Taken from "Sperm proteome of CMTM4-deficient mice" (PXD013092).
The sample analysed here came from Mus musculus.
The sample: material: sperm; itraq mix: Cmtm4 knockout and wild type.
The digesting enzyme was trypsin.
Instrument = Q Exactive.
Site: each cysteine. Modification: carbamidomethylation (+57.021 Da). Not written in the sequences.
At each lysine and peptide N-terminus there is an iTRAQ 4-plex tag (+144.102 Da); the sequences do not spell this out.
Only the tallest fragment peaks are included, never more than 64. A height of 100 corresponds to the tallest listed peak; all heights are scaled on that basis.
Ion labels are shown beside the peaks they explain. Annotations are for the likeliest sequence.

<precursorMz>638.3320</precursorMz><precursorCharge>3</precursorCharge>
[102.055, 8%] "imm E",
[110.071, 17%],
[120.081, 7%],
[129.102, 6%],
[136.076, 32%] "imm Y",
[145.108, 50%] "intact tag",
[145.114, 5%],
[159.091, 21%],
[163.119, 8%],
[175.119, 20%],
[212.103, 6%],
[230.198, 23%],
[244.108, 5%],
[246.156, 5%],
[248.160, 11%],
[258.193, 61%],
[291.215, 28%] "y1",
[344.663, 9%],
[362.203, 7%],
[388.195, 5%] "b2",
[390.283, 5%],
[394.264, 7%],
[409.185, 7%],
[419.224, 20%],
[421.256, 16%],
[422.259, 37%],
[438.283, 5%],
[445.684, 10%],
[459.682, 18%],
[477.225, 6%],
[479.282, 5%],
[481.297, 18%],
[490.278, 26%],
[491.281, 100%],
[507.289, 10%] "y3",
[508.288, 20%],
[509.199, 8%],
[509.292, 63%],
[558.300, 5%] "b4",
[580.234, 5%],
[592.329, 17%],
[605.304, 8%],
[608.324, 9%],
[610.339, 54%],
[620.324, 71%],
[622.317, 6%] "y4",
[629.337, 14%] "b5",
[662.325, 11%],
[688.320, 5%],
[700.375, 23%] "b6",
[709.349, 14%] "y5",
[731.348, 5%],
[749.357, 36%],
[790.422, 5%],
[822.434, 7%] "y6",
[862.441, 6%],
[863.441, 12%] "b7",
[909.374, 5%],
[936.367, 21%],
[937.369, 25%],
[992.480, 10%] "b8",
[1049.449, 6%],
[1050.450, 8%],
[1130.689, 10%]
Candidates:
1) QDLGAAYEVLSDSEK (90%)
Precursor error: +3.8 ppm
Bond coverage: 11 of 14
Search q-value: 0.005
Organism: Mus musculus